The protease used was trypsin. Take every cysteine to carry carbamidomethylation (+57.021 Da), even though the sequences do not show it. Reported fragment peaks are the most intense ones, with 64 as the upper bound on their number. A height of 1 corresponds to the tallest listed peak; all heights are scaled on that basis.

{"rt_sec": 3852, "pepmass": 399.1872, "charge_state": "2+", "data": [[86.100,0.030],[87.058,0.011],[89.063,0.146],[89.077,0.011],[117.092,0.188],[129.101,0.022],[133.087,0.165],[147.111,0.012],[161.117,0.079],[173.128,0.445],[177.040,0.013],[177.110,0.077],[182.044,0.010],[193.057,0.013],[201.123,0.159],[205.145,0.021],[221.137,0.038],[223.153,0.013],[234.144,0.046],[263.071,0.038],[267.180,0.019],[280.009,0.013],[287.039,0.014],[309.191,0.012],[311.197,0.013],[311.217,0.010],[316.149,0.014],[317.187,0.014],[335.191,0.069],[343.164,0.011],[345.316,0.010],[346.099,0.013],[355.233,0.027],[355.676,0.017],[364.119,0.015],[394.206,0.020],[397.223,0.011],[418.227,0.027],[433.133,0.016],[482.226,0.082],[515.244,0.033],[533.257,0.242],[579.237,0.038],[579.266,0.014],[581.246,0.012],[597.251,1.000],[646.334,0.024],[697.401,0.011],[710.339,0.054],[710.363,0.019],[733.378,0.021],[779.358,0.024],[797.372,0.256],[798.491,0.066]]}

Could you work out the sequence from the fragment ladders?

The neutral mass calculated from the precursor m/z 399.1872 and charge 2+ is 796.360 Da.

The y ions, taken from the C-terminus, build up from water plus a proton (19.018):
y1 147.111: +128.093 = K
y2 234.144: +87.033 = S
y3 335.191: +101.047 = T
y4 482.226: +147.035 = M(+15.99)
y5 597.251: +115.025 = D
y6 710.339: +113.088 = L/I
Taking the last y ion from MH+ leaves 87.03 = S

b ladder, starting at 1.007 for a proton, read from the N-terminus:
b2 201.123: +200.116 = maybe L/I + S, or T + V; order not shown
b3 316.149: +115.026 = D

With a calculated mass of 796.364 Da, SLDM(ox)TSK is the matched peptide. Telling L from I takes more than these masses.

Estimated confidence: very strong, 99%
Explained peaks: {"y1-H2O": 129.101, "y1": 147.111, "a2": 173.128, "b2": 201.123, "y2": 234.144, "b3": 316.149, "y3": 335.191, "y4-CH4SO": 418.227, "y4": 482.226, "y5-CH4SO": 533.257, "y5-H2O": 579.237, "y5": 597.251, "y6-CH4SO": 646.334, "y6": 710.339, "precursor": 797.372}